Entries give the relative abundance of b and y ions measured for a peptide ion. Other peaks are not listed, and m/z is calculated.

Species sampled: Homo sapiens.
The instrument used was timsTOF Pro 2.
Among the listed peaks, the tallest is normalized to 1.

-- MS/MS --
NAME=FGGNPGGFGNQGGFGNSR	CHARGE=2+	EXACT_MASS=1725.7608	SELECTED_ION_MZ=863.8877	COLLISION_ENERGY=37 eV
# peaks
262.151 = 0.197 <y2+>
376.162 = 0.736 <b4+>
376.194 = 0.223 <y3+>
433.215 = 1.000 <y4+>
473.214 = 0.134 <b5+>
530.236 = 0.375 <b6+>
580.284 = 0.405 <y5+>
587.257 = 0.219 <b7+>
637.305 = 0.238 <y6+>
694.327 = 0.469 <y7+>
734.326 = 0.327 <b8+>
791.347 = 0.282 <b9+>
822.385 = 0.305 <y8+>
905.390 = 0.104 <b10+>
936.428 = 0.123 <y9+>
993.450 = 0.899 <y10+>
1033.449 = 0.130 <b11+>
1090.470 = 0.086 <b12+>
1140.518 = 0.297 <y11+>
1147.492 = 0.093 <b13+>
1197.540 = 0.219 <y12+>
1254.561 = 0.201 <y13+>
1294.560 = 0.052 <b14+>
1351.581 = 0.123 <b15+>
1351.614 = 0.230 <y14+>
1552.656 = 0.093 <b17+>

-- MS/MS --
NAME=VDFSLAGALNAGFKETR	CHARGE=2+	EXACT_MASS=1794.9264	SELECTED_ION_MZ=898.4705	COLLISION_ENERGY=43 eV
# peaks
276.167 = 0.684 <y2+>
362.171 = 0.412 <b3+>
449.203 = 1.000 <b4+>
533.304 = 0.438 <y4+>
562.287 = 0.193 <b5+>
633.324 = 0.772 <b6+>
680.373 = 0.193 <y5+>
690.346 = 0.184 <b7+>
737.394 = 0.096 <y6+>
761.383 = 0.465 <b8+>
808.431 = 0.588 <y7+>
874.467 = 0.368 <b9+>
922.474 = 0.430 <y8+>
1035.558 = 0.237 <y9+>
1059.547 = 0.728 <b11+>
1106.595 = 0.368 <y10+>
1163.617 = 0.386 <y11+>
1234.654 = 0.175 <y12+>
1434.770 = 0.290 <y14+>

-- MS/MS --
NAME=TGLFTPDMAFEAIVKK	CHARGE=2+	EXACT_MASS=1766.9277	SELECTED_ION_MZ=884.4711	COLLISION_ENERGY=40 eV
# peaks
272.160 = 0.314 <b3+>
275.208 = 0.314 <y2+>
374.276 = 0.329 <y3+>
419.229 = 0.079 <b4+>
487.360 = 0.371 <y4+>
520.277 = 0.800 <b5+>
558.397 = 0.093 <y5+>
687.440 = 0.371 <y6+>
732.356 = 0.414 <b7+>
834.508 = 0.286 <y7+>
863.397 = 0.507 <b8+>
905.545 = 0.393 <y8+>
1036.586 = 0.300 <y9+>
1151.613 = 0.079 <y10+>
1248.666 = 1.000 <y11+>
1281.582 = 0.236 <b12+>
1349.713 = 0.393 <y12+>
1496.782 = 0.264 <y13+>

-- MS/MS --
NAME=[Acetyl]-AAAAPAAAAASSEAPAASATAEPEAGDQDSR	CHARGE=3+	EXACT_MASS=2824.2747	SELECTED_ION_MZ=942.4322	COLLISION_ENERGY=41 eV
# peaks
256.129 = 0.239 <b3+>
327.166 = 0.395 <b4+>
424.219 = 0.220 <b5+>
487.712 = 1.000 <y9++>
495.256 = 0.615 <b6+>
566.293 = 0.339 <b7+>
637.330 = 0.431 <b8+>
677.285 = 0.542 <y6+>
708.367 = 0.330 <b9+>
748.322 = 0.358 <y7+>
779.405 = 0.798 <b10+>
836.874 = 0.211 <y17++>
866.437 = 0.697 <b11+>
872.393 = 0.523 <y18++>
974.417 = 0.798 <y9+>
1023.946 = 0.596 <y21++>
1094.983 = 0.376 <y23++>
1103.460 = 0.404 <y10+>
1153.548 = 0.239 <b14+>
1201.539 = 0.542 <y26++>
1250.065 = 0.477 <y27++>
1250.601 = 0.550 <b15+>
1346.582 = 0.211 <y13+>

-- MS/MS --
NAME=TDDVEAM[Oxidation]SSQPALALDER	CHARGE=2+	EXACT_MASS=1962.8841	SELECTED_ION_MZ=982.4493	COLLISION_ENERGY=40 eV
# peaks
304.162 = 0.309 <y2+>
332.109 = 0.298 <b3+>
419.188 = 0.337 <y3+>
431.177 = 0.204 <b4+>
532.273 = 0.520 <y4+>
560.220 = 0.127 <b5+>
603.310 = 0.332 <y5+>
631.257 = 0.238 <b6+>
716.394 = 0.127 <y6+>
778.292 = 0.403 <b7+>
865.324 = 0.193 <b8+>
884.484 = 1.000 <y8+>
952.356 = 0.138 <b9+>
1012.542 = 0.332 <y9+>
1080.415 = 0.359 <b10+>
1099.574 = 0.520 <y10+>
1186.606 = 0.282 <y11+>
1248.505 = 0.282 <b12+>
1333.642 = 0.066 <y12+>
1404.679 = 0.133 <y13+>
1533.721 = 0.293 <y14+>

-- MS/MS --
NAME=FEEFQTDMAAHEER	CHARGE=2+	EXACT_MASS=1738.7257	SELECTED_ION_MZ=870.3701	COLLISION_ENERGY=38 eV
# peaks
304.162 = 0.734 <y2+>
406.161 = 0.633 <b3+>
433.204 = 0.646 <y3+>
553.229 = 0.279 <b4+>
570.263 = 0.797 <y4+>
641.300 = 0.797 <y5+>
681.288 = 0.557 <b5+>
712.337 = 0.747 <y6+>
782.336 = 0.785 <b6+>
843.378 = 0.671 <y7+>
897.362 = 0.468 <b7+>
958.405 = 0.785 <y8+>
1028.403 = 1.000 <b8+>
1059.452 = 0.519 <y9+>
1099.440 = 0.557 <b9+>
1187.511 = 0.772 <y10+>
1334.579 = 0.279 <y11+>
1436.579 = 0.658 <b12+>
1565.621 = 0.722 <b13+>

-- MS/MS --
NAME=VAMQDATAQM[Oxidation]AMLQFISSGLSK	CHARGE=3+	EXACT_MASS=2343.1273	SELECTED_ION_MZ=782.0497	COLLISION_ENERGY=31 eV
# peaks
347.229 = 0.374 <y3+>
404.250 = 0.075 <y4+>
430.212 = 0.660 <b4+>
483.766 = 0.694 <y9++>
491.282 = 0.075 <y5+>
540.308 = 0.510 <y10++>
545.239 = 0.469 <b5+>
578.314 = 0.673 <y6+>
605.829 = 0.292 <y11++>
616.276 = 0.381 <b6+>
691.398 = 0.558 <y7+>
714.865 = 0.374 <y13++>
717.324 = 0.156 <b7+>
778.894 = 0.333 <y14++>
788.361 = 0.068 <b8+>
814.413 = 0.082 <y15++>
838.467 = 0.490 <y8+>
864.937 = 0.306 <y16++>
900.455 = 0.388 <y17++>
916.419 = 0.354 <b9+>
966.525 = 0.422 <y9+>
1021.998 = 0.272 <y19++>
1063.455 = 0.388 <b10+>
1079.609 = 1.000 <y10+>
1134.492 = 0.449 <b11+>
1210.650 = 0.333 <y11+>
1265.532 = 0.163 <b12+>
1281.687 = 0.068 <y12+>
1378.616 = 0.170 <b13+>